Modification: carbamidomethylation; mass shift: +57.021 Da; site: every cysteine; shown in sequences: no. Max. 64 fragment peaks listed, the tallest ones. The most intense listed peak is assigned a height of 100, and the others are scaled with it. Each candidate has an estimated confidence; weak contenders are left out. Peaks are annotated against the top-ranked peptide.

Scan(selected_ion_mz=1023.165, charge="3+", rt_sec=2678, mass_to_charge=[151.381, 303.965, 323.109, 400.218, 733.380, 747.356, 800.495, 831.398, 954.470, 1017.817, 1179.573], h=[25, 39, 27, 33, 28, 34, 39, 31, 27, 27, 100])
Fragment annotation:
y13^2+	747.356
y15^2+	831.398
b12	1179.573
b19^2+	954.470
internal-PSSK	400.218
Call: [Gln->pyro-Glu]-QAQPSSKPASDVVQPAPVHTQGQVNDENR (60%)
Neutral mass: 3066.473 Da

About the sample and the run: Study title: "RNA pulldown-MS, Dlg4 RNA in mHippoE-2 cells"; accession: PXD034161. Source species: Mus musculus. Enzyme used for proteolysis: trypsin. Source instrument: Q Exactive HF.